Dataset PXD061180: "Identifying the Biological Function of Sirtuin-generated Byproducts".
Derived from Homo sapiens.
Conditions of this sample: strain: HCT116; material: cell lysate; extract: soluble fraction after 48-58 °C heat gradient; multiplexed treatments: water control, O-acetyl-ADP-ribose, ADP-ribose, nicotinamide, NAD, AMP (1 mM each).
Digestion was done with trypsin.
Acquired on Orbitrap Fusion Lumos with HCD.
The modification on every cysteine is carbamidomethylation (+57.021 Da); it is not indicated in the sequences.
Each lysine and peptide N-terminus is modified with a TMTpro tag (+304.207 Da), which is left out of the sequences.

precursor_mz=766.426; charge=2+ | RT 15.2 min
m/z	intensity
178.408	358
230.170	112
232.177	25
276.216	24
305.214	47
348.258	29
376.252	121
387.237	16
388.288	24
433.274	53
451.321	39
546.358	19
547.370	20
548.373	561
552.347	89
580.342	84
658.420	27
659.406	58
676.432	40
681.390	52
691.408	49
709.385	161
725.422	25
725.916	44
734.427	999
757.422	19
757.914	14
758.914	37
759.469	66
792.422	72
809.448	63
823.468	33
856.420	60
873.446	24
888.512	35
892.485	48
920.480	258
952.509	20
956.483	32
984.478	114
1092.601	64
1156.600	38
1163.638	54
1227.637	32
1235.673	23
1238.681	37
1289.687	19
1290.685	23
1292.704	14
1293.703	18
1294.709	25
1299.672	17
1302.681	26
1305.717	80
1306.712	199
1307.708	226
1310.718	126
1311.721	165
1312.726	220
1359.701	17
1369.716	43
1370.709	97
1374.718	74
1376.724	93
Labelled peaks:
mz,ion
451.321,y1
548.373,y2
676.432,y3
823.468,y4
952.509,y5
1156.600,y7
376.252,b1
433.274,b2
580.342,b3
709.385,b4
856.420,b5
984.478,b6
658.420,y3-H2O
659.406,y3-NH3
759.469,y4-CH4SO
888.512,y5-CH4SO
1092.601,y7-CH4SO
792.422,b5-CH4SO
920.480,b6-CH4SO
348.258,a1
552.347,a3
681.390,a4
956.483,a6
734.427,precursor-CH4SO(2+)
757.422,precursor-H2O(2+)
757.914,precursor-NH3(2+)
305.214,tag ion
Best hit: AGFEM[+15.9949]QPK (prob. 0.99)
Monoisotopic mass: 1530.8361 Da; Share of listed intensity explained: 56%; Source protein: T-complex protein 1 subunit eta (CCT7, Q99832); Protein positions: 223-230; Order not shown by the fragments: none